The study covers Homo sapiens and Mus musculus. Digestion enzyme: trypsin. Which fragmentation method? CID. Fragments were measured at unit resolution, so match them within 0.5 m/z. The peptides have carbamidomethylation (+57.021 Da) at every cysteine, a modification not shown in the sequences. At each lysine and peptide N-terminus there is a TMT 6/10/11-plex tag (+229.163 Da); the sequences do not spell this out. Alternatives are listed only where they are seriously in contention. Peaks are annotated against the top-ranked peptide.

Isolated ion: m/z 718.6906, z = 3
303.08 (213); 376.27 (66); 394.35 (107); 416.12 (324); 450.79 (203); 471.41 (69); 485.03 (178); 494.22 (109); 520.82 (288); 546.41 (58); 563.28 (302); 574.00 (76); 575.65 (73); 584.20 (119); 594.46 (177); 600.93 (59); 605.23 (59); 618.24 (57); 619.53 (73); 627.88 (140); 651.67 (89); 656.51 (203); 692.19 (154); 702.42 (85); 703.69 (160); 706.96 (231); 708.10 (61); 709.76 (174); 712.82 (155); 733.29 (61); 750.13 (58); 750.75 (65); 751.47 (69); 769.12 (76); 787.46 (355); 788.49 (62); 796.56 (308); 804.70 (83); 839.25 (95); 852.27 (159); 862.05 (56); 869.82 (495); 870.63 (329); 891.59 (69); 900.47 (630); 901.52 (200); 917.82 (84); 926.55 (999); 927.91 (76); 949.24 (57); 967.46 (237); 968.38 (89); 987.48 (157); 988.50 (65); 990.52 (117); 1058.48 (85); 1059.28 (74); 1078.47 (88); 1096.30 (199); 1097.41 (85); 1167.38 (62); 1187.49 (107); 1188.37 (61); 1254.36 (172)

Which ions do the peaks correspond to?
y2 +QR = 303.08, y3 +I = 416.12, y4 +F = 563.28, y5 +E = 692.19, y6 +C = 852.27, y7 +D = 967.46, y8 +E = 1096.30, y9 +A = 1167.38, y9^2 = 584.20, y10 +S = 1254.36, y10^2 = 627.88, b2 +LQ = 471.41, b5^2 +GQM = 394.35, b6 +I = 900.47, b7 +S = 987.48, b8 +A = 1058.48, b9 +E = 1187.49, b9^2 = 594.46, b10^2 +D = 651.67, b12^2 +CE = 796.56, b13^2 +F = 869.82, b14^2 +I = 926.55, b15^2 +Q = 990.52, y7-18 = 949.24, b8-18^2 = 520.82, b5 or b12-18^2 = 787.46, precursor-18^3 = 712.82, b6 iso1 = 901.52, y7 iso1 = 968.38, b7 iso1 = 988.50, y8 iso1 = 1097.41, b9 iso1 = 1188.37

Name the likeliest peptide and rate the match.
- LQGQMISAEDCEFIQR | 99%